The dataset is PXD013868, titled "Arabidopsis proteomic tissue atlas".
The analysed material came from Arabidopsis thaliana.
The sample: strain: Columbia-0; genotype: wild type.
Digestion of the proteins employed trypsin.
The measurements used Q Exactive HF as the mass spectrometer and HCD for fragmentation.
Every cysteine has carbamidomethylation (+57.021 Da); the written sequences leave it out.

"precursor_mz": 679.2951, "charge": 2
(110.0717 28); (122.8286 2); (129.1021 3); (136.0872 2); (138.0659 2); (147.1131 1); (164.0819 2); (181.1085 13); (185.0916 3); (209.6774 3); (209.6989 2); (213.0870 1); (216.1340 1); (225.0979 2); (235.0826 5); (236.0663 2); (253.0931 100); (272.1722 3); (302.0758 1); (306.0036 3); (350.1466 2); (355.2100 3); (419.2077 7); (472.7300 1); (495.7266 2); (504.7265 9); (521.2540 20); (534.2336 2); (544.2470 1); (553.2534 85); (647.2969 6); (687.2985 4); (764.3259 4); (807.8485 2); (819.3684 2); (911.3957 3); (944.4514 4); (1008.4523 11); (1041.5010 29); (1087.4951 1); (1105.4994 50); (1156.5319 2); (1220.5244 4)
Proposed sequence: HDPPFTEDM(ox)PR
Assignment confidence: very strong
Monoisotopic mass: 1356.5769 Da | Cleavages seen: 8 of 10 | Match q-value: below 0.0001 | Observed mass: 1356.576 Da | Order not fixed by the main ion series: T6-E7, P10-R11
What each peak is: {"253.0931": "b2", "553.2534": "y9 2+", "1105.4994": "y9", "1041.5010": "y9-CH4SO", "110.0717": "Imm-H", "521.2540": "y9-CH4SO 2+", "1008.4523": "y8", "504.7265": "y8 2+", "419.2077": "y3", "647.2969": "p-CH4SO 2+", "235.0826": "b2-H2O", "764.3259": "y6", "687.2985": "internal PPFTED", "944.4514": "y8-CH4SO", "1220.5244": "y10", "911.3957": "y7", "185.0916": "internal DP-CO", "355.2100": "y3-CH4SO", "272.1722": "y2", "225.0979": "a2", "534.2336": "y4", "350.1466": "b3", "1156.5319": "y10-CH4SO", "495.7266": "y8-H2O 2+", "472.7300": "y8-CH4SO 2+", "544.2470": "y9-H2O 2+", "1087.4951": "y9-H2O", "213.0870": "internal DP"}